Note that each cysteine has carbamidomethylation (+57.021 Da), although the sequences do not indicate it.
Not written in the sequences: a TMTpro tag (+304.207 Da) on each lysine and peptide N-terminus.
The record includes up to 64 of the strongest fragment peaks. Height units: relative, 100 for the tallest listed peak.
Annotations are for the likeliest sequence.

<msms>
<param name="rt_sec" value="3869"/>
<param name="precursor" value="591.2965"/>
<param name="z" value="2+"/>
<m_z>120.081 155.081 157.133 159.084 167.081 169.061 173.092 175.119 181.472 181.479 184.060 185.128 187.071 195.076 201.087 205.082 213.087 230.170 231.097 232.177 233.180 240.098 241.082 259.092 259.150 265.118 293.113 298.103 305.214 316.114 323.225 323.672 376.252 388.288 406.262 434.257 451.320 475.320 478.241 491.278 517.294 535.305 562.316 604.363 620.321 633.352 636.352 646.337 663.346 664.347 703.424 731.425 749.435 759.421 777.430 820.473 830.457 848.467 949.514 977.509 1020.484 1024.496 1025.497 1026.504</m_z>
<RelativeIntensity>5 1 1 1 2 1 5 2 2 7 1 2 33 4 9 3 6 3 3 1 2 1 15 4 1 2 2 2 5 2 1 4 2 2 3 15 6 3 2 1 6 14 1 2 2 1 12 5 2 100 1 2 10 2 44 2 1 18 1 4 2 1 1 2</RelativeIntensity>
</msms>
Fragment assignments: 157.133 is internal-LA-28; 173.092 is internal-AE-28; 185.128 is internal-LA; 187.071 is y2-18; 201.087 is internal-AE; 205.082 is y2; 213.087 is internal-TE-18; 231.097 is internal-TE; 241.082 is internal-EE-18; 259.092 is internal-EE; 305.214 is intact tag; 316.114 is y3-18; 406.262 is a1; 434.257 is b1; 517.294 is b2-18; 535.305 is b2; 636.352 is a3; 646.337 is b3-18; 664.347 is b3; 749.435 is a4; 759.421 is b4-18; 777.430 is b4; 820.473 is a5; 830.457 is b5-18; 848.467 is b5; 949.514 is a6; 977.509 is b6
Rank 1: ETELAEEG, 0.99
Modifications: only the fixed ones
Mass error: +0.0 ppm
Intensity explained: 80%
Measured neutral mass: 1180.578 Da
Residues the ladder does not order: E7-G8

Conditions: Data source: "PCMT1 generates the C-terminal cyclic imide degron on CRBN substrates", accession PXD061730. The study covers Homo sapiens and Mus musculus. The study tests whether the enzyme PCMT1 forms the C-terminal cyclic imide degron recognised by cereblon (CRBN), and how PCMT1 and CRBN regulate substrates such as GLUL and PPA1. The deposited runs are high-pH fractions of one TMT-multiplexed proteome of hippocampus from wild-type and Crbn knockout mice, with 4 mice per genotype. Recorded for this sample: run type: fraction series; material: hippocampus; tmt channels: wild type and Crbn knockout mice (4 each); fraction: 4. Enzyme used for proteolysis: trypsin. Run on Orbitrap Eclipse, fragmented with HCD.